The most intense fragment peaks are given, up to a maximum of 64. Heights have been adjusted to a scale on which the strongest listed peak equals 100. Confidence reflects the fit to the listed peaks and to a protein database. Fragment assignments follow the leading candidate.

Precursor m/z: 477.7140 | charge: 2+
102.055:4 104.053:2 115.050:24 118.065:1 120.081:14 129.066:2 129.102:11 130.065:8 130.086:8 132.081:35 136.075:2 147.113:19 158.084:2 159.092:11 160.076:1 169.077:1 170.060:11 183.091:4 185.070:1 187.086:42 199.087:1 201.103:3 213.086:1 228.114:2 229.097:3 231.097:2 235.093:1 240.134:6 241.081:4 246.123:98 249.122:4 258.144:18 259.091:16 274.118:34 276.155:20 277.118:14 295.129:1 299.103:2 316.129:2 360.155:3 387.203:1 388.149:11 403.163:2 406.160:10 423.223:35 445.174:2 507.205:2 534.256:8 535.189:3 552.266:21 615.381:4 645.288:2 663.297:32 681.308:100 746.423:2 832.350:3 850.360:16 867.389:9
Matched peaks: 147.11 is y1 +K, 276.16 is y2 +E, 423.22 is y3 +F, 552.27 is y4 +E, 681.31 is y5 +E, 274.12 is b2 +LC[+57.0215], 403.16 is b3 +E, 129.10 is y1-18, 130.09 is y1-17, 258.14 is y2-18, 534.26 is y4-18, 663.30 is y5-18, 246.12 is a2, 231.10 is int EE-28, 241.08 is int EE-18, 249.12 is int EF-28, 259.09 is int EE, 277.12 is int EF, 388.15 is int EEF-18, 406.16 is int EEF, 102.06 is immonium E, 120.08 is immonium F
Peptide call: LC[+57.0215]EEFEK
Conf.: 99%
Calculated monoisotopic mass: 953.4164 Da
Mass error: -3.1 ppm
Matched intensity: 69%
Bonds covered: 5 of 6
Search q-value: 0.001

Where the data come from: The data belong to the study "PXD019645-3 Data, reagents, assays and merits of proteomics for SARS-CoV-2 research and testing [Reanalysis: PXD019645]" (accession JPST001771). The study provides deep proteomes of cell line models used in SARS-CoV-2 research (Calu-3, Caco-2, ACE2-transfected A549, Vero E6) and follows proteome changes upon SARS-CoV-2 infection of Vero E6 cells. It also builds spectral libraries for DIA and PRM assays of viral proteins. The sample: material: cells. Enzymatic digestion was performed using trypsin. Spectrometer: Orbitrap Fusion Lumos.